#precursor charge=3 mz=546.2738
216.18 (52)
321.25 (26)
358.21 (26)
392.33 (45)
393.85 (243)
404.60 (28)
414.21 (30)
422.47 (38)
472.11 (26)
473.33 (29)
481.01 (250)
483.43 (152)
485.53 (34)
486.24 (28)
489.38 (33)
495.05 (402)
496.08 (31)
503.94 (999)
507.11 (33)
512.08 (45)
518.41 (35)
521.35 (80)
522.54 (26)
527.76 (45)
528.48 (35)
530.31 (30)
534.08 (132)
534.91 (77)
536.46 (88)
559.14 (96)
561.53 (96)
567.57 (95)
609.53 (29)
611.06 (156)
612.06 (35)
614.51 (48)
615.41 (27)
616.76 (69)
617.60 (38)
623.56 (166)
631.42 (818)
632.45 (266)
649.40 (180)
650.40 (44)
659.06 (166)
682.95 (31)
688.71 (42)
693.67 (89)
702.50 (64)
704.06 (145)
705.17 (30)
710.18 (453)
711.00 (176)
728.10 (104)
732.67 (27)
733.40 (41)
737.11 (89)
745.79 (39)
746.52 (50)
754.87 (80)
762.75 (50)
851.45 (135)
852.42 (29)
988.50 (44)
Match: IFRVDYGHQEASSK 0.99
Modifications: none; Chemical formula: C72H109N21O23; Calculated monoisotopic mass: 1635.8005 Da; Mass error: -0.6 ppm; Intensity explained: 60%; Bond coverage: 10 of 13; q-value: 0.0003
Annotated peaks:
y_2-H2O 216.18
y_3 321.25
y_4 392.33
y_7 2+ 393.85
y_8 2+ 422.47
b_8 2+ 495.05
y_9 2+ 503.94
y_5 521.35
y_5 13C 522.54
b_9 2+ 559.14
y_10 2+ 561.53
y_11 2+ 611.06
b_10 2+ 623.56
b_5 631.42
b_5 13C 632.45
y_6 649.40
y_6 13C 650.40
b_11 2+ 659.06
b_12-H2O 2+ 693.67
b_12 2+ 702.50
b_13-H2O 2+ 737.11
b_7 851.45
b_7 13C 852.42

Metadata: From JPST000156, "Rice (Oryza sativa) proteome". Organism: Oryza sativa. Tryptic digests of cultured rice cell proteins, optionally fractionated by SCX or IEF; nanoLC-MS/MS on an LTQ Orbitrap hybrid ion trap-orbitrap. Conditions of this sample: material: undifferentiated cultured cells; extract: tryptic digest. The sample was digested using trypsin. The spectra were recorded on LTQ Orbitrap. MS2 resolution: low (0.5 m/z tolerance).